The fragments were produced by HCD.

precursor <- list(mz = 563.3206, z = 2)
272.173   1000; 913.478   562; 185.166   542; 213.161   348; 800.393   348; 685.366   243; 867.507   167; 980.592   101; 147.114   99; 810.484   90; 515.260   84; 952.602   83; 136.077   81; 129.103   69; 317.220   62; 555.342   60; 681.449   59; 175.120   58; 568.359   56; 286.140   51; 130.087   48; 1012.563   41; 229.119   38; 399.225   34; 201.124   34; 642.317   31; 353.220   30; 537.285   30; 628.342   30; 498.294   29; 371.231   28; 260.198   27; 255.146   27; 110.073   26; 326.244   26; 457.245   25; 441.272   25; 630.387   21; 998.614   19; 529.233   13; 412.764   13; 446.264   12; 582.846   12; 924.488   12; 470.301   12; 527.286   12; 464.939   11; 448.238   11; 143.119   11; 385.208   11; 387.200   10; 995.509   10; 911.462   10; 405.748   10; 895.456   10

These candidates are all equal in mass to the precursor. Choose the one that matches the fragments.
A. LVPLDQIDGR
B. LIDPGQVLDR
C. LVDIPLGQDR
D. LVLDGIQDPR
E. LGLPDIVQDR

Result: D, LVLDGIQDPR. Per candidate, the matched b and y ions number 4 for A, 1 for B, 6 for C, 13 for D and 1 for E.

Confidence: secure
Ions assigned:
175.120,y(1)
272.173,y(2)
387.200,y(3)
515.260,y(4)
628.342,y(5)
685.366,y(6)
800.393,y(7)
913.478,y(8)
457.245,y(8)++
213.161,b(2)
326.244,b(3)
441.272,b(4)
498.294,b(5)
255.146,y(2)-NH3
448.238,y(8)-H2O++
185.166,a(2)
470.301,a(5)
201.124,internal LD-CO
229.119,internal LD
286.140,internal LDG
385.208,internal VLDG
399.225,internal LDGI